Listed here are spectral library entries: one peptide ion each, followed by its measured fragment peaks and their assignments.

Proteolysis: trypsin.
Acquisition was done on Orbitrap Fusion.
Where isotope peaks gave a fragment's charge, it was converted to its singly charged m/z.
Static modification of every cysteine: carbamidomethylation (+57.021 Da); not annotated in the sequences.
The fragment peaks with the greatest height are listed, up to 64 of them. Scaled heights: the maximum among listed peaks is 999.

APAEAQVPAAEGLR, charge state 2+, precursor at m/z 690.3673
110.071;21
129.102;29
136.076;22
141.102;233 a2
147.113;21
169.097;369 b2
173.092;21 internal AE-CO
175.119;78 y1
178.053;32
185.092;23
200.104;27 internal AQ
201.087;51 internal AE
202.083;23
210.025;46
215.139;20
220.796;32
222.124;35 b3-H2O
233.149;58
238.119;28
239.121;31
240.135;124 b3
252.134;24
256.130;40
270.146;125
298.140;200 internal PAE
303.101;23
341.182;64 a4
345.224;69 y3
352.162;33
369.177;276 b4
374.139;41
383.229;35
384.232;46
385.236;55
401.241;80
402.243;293
412.218;50 a5
440.214;89 b5
454.254;21
457.242;83 y4-NH3
472.265;33
489.276;21
490.278;53
497.237;89 internal PAEAQ
523.274;22
540.282;26 a6
541.287;36
568.272;120 b6
596.302;39 internal PAEAQV
639.347;28 a7
657.354;36
667.341;71 b7
696.367;26 y7-NH3
713.394;999 y7
812.462;277 y8
832.424;57
923.491;37 y9-NH3
940.520;251 y9
1011.557;301 y10
1140.603;136 y11
1211.641;149 y12
1308.687;41 y13
1315.702;96
1379.712;255
Estimated probability: 99%

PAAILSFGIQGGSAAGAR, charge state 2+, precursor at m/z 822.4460
101.072;112 immonium Q
109.029;65
110.072;101
120.081;86 immonium F
129.103;260
136.076;205
141.102;118 a2
147.113;60
159.091;999
169.097;250 b2
175.119;133 y1
178.054;280
183.113;88
184.840;57
205.097;106 internal FG
210.026;215
216.737;77
221.399;61
228.135;67
240.134;864 b3
242.148;61 internal IQ
247.361;56
255.420;56
302.421;132
316.129;187
325.223;258 a4
339.166;180
353.220;390 b4
399.128;69
411.024;58
416.162;62
417.139;304
456.228;73
466.303;103 b5
547.181;97
618.223;69
646.326;120 y8
673.637;66
774.380;120 y9
944.480;235 y11
945.500;86
967.444;73
1091.546;235 y12
1178.584;420 y13
1291.668;231 y14
1388.734;81
Estimated probability: 99%

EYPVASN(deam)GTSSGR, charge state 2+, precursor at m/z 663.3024
110.072;98
129.102;97
136.076;159 immonium Y
169.133;906 internal PV-CO
175.119;35 y1
178.054;39
197.128;470 internal PV
203.426;31
221.323;51
247.106;116
265.118;427 a2
268.165;247 internal PVA
275.104;53 b2-H2O
293.113;126 b2
372.155;130 b3-H2O
471.225;39 b4-H2O
517.172;37
564.274;367 y6
667.141;33
679.299;180 y7
766.332;490 y8
820.358;43
837.369;999 y9
936.429;140
1033.483;259
1033.496;253 y11
1034.470;55
1035.334;41
Estimated probability: 99%